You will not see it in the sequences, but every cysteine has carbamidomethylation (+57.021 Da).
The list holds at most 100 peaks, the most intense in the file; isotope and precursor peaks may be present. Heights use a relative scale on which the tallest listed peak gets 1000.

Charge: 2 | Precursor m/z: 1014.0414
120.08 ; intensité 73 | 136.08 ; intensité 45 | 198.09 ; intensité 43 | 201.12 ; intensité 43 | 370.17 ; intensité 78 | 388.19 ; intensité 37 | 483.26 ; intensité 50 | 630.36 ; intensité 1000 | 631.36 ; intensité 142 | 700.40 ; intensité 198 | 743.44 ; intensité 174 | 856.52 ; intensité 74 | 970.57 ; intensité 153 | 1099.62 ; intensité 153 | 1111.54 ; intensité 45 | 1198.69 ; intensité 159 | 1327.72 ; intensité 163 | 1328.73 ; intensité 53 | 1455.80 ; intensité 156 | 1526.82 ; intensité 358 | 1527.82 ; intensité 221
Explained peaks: y6 = 630.36, y7 = 743.44, y8 = 856.52, y9 = 970.57, y10 = 1099.62, y11 = 1198.69, y12 = 1327.72, y13 = 1455.80, y14 = 1526.82, b4 = 388.19, b4-H2O = 370.17, b5-H2O = 483.26, int. SI = 201.12, y6 isotope = 631.36, y12 isotope = 1328.73, y14 isotope = 1527.82
Top candidate: TAQSIAQEVENLIPSGLTR
Confidence: 99%
Competing matches: n/a
PTMs: none; Precursor mass error: -0.6 ppm; Explained intensity: 88%; Bond coverage: 10 of 18; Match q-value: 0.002; From protein: Glycine cleavage system P protein (LOC101260070, A0A3Q7HQA3); Position in protein: 515-533; Species: Solanum lycopersicum; Specificity: one end was not made by the enzyme; Residues whose order the peaks leave open: T1-S4, P14-R19

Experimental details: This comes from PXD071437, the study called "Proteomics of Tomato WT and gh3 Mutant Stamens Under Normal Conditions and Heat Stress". The origin of the sample is Solanum lycopersicum. The sample: strain: Micro-Tom; material: stamens from 10 mm floral buds. The digestion used trypsin. Instrument for these spectra: Q Exactive.